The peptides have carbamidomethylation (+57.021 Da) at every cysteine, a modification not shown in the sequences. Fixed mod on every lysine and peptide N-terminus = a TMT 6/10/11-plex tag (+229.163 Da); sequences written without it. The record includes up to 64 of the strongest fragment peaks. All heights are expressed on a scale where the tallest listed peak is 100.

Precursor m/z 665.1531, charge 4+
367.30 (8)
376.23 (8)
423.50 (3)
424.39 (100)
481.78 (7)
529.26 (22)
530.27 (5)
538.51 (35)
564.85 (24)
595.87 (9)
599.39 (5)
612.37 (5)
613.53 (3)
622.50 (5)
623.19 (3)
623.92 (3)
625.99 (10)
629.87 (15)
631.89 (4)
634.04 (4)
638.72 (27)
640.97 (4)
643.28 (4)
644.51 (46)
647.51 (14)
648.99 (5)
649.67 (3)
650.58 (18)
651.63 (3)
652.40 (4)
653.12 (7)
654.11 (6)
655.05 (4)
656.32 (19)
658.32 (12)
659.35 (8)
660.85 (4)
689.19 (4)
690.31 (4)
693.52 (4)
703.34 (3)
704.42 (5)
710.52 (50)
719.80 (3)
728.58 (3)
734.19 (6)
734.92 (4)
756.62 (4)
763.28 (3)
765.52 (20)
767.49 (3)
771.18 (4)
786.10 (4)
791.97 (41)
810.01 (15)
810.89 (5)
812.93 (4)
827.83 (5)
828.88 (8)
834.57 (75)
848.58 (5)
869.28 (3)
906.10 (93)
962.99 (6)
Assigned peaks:
- y2++, 367.30
- y1, 376.23
- y3++, 424.39
- b3, 529.26
- b3 13C, 530.27
- y5++, 538.51
- b6++, 564.85
- y6++, 595.87
- y10+++, 629.87
- b4, 658.32
- y12+++, 710.52
- y9++, 765.52
- b10++, 791.97
- b12++, 906.10
ID: ALDEIKPLEDLDNKK
Confidence: confident
Formula: C108[13C]16H209N23[15N]4O35 | Mass error: +0.4 ppm | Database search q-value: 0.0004 | Source protein: Sodium channel protein (Scn2a, A0A0R5RP28) | Location: 1036-1050

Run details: Taxonomy: Mus musculus. enzyme=trypsin. Fragmentation technique: CID. Fragments were measured at unit resolution, so match them within 0.5 m/z.